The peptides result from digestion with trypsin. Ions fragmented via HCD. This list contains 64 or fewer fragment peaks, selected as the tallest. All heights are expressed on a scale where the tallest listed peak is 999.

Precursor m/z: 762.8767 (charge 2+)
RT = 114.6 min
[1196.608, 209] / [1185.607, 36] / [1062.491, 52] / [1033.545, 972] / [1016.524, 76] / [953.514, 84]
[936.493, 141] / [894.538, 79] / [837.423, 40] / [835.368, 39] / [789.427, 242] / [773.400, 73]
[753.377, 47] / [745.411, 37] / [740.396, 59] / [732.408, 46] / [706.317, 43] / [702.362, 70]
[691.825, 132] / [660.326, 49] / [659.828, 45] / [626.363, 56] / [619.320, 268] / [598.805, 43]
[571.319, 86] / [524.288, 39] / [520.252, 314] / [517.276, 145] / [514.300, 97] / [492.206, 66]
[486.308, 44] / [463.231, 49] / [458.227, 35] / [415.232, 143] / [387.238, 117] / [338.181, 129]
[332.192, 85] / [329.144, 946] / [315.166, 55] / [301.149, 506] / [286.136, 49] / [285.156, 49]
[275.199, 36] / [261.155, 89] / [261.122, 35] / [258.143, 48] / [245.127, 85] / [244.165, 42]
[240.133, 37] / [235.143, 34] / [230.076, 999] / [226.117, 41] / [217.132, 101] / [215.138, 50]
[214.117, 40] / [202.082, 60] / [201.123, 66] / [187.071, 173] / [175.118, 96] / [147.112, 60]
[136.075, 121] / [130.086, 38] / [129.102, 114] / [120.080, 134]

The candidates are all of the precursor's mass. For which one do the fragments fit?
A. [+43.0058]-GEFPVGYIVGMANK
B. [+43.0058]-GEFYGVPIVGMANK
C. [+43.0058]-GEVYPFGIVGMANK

Choose C, [+43.0058]-GEVYPFGIVGMANK.

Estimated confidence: 99%
Explained peaks: y1 at 147.112, y2 at 261.155, y3 at 332.192, y4 at 463.231, y5 at 520.252, y6 at 619.320, y7 at 732.408, y8 at 789.427, y9 at 936.493, y10 at 1033.545, y10(2+) at 517.276, y11 at 1196.608, y11(2+) at 598.805, b2 at 230.076, b3 at 329.144, b4 at 492.206, y1-H2O at 129.102, y1-NH3 at 130.086, y3-NH3 at 315.166, y10-NH3 at 1016.524, a2 at 202.082, a3 at 301.149, internal PF-CO at 217.132, internal PF at 245.127, internal YP at 261.122, internal PFGI at 415.232, internal PFGIV at 514.300, internal PFGIVG at 571.319, F immonium at 120.080, Y immonium at 136.075